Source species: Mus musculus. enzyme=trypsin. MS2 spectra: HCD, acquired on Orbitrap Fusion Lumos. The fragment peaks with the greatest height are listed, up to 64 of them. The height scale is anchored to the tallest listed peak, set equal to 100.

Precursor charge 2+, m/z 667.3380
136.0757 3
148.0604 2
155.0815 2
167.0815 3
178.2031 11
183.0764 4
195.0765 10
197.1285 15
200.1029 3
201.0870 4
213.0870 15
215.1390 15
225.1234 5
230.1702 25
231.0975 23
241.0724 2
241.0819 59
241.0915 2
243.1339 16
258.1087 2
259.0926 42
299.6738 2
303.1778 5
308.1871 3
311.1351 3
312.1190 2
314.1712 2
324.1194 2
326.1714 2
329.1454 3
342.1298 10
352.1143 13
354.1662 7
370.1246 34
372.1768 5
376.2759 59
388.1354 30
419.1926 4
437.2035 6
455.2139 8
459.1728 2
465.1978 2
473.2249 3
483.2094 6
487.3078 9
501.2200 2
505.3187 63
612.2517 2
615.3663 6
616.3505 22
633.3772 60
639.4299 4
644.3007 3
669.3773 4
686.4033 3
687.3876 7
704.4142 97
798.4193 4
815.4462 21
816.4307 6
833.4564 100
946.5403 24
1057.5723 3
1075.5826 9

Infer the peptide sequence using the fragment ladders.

The precursor is at m/z 667.3380, its charge is 2+, and its neutral mass is 1332.661 Da.

y series read C-terminus first; origin at water plus a proton (19.018):
y1 376.2759: +357.2581 = K(+229.16)
y2 505.3187: +129.0428 = E
y3 633.3772: +128.0585 = Q
y4 704.4142: +71.0370 = A
y5 833.4564: +129.0422 = E
y6 946.5403: +113.0839 = L/I
y7 1075.5826: +129.0423 = E
Whole peptide (MH+) minus the last y ion: 258.09 = possibly E + E

b series | from N-terminus | start H+ (1.007):
b2 259.0926: +258.0853 = possibly E + E
b3 388.1354: +129.0428 = E
b4 501.2200: +113.0846 = L/I

Together the steps give [gap 258.0853]ELEAQEK(+229.16), with each open stretch written as its mass. I and L are not distinguished.

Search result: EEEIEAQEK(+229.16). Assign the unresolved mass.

EE accounts for the 258.0853 gap (calc. 258.085).
The whole peptide comes to 1332.661 Da, against 1332.661 measured.

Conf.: near certain
Annotated peaks: 376.2759 y1 | 505.3187 y2 | 633.3772 y3 | 704.4142 y4 | 833.4564 y5 | 946.5403 y6 | 1075.5826 y7 | 259.0926 b2 | 388.1354 b3 | 501.2200 b4 | 487.3078 y2-H2O | 615.3663 y3-H2O | 616.3505 y3-NH3 | 686.4033 y4-H2O | 687.3876 y4-NH3 | 815.4462 y5-H2O | 816.4307 y5-NH3 | 1057.5723 y7-H2O | 241.0819 b2-H2O | 370.1246 b3-H2O | 483.2094 b4-H2O | 612.2517 b5-H2O | 231.0975 a2 | 473.2249 a4 | 183.0764 internal EA-H2O | 200.1029 internal AQ | 201.0870 internal EA | 215.1390 internal EI-CO | 225.1234 internal EI-H2O | 243.1339 internal EI | 258.1087 internal QE | 311.1351 internal EAQ-H2O | 314.1712 internal IEA | 329.1454 internal EAQ | 354.1662 internal EEI-H2O | 372.1768 internal EEI | 230.1702 intact tag